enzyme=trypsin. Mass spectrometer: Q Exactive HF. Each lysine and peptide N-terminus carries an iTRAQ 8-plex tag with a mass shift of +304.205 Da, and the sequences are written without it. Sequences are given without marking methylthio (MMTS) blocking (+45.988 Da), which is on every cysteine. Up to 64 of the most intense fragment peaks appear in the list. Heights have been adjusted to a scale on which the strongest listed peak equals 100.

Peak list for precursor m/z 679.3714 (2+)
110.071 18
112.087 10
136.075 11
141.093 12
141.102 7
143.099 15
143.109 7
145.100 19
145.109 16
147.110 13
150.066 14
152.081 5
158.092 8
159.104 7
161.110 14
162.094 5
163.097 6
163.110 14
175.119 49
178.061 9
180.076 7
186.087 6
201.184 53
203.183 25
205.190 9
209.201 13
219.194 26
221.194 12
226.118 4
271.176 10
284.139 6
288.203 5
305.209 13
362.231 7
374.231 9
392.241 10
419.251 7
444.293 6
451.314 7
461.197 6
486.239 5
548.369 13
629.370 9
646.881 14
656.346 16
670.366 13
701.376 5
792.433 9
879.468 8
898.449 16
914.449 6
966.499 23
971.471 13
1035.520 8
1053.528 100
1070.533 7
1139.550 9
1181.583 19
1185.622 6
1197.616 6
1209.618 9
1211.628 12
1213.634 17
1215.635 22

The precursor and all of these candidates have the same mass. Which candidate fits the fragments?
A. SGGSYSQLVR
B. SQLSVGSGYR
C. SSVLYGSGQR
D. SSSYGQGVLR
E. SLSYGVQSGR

Candidate D. Matched b and y ions by option: 4 for A, 3 for B, 4 for C, 11 for D and 3 for E.

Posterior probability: 99%
Interpreted peaks: imm R-NH3 112.087 | imm Y 136.075 | y(1)-NH3 158.092 | y(1) 175.119 | y(2)-NH3 271.176 | y(2) 288.203 | b(1) 392.241 | y(4) 444.293 | y(6) 629.370 | precursor-H2O(2+) 670.366 | y(7) 792.433 | y(8) 879.468 | b(6) 914.449 | y(9) 966.499 | b(7) 971.471 | b(8) 1070.533